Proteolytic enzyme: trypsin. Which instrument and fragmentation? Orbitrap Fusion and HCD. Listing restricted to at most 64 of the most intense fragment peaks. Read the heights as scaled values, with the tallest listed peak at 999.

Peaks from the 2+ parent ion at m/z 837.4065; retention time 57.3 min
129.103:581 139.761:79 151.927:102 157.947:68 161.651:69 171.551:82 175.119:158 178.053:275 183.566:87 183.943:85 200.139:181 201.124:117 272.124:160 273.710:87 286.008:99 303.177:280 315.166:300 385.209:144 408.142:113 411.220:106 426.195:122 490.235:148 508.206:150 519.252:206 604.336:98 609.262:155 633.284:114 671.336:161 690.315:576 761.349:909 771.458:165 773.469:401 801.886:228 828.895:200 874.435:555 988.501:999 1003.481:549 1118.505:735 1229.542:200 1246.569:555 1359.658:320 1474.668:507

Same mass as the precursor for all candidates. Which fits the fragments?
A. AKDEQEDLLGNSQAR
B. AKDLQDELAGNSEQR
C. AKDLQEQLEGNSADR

Option B, AKDLQDELAGNSEQR.

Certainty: firm, 99%
Ions assigned: {"175.12": "y1", "200.14": "b2", "303.18": "y2", "315.17": "b3", "411.22": "b4-NH3", "519.25": "y4", "671.34": "b6", "690.32": "y6", "761.35": "y7", "801.89": "y14++", "828.90": "prec-NH3++", "874.44": "y8", "1003.48": "y9", "1118.51": "y10", "1229.54": "y11-NH3", "1246.57": "y11", "1359.66": "y12", "1474.67": "y13"}